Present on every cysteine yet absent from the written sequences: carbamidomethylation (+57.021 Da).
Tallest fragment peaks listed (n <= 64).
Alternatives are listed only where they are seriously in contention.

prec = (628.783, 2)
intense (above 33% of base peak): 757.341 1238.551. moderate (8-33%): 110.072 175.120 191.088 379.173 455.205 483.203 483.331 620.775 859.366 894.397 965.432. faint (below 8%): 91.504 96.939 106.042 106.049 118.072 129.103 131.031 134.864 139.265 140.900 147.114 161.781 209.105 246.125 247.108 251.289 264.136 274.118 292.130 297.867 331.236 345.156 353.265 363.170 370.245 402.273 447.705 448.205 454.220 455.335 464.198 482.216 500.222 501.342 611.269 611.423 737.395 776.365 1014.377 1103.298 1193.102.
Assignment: QYAHHGVCER - 99%
Modified residues: only the fixed ones
Calculated monoisotopic mass: 1255.5516 Da
Explained intensity: 40%
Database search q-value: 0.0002
Source protein: Acetyltransferase (GNAT) family protein (SRIMR7_01950, A0ABY3YSF8)
Location: 60-69
Neutral mass: 1255.551 Da
Order not fixed by the main ion series: Q1-Y2, H5-V7, C8-E9
Peaks accounted for: imm(H) at 110.072, y1 at 175.120, a2 at 264.136, b2-18 at 274.118, b2 at 292.130, b3-18 at 345.156, b3 at 363.170, y6(2+) at 379.173, y7(2+) at 447.705, y7(2+) isotope at 448.205, y3 at 464.198, b4-18 at 482.216, b4-17 at 483.203, b4 at 500.222, y6 at 757.341, y7 at 894.397, y8 at 965.432

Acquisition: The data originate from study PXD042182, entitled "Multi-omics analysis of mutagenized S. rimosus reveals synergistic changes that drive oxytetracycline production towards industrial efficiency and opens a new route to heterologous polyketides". Sample from Streptomyces rimosus subsp. rimosus. Enzyme: trypsin. Analysis was carried out on Q Exactive HF. Fragment m/z values are singly charged equivalents where a charge could be assigned, and as recorded otherwise.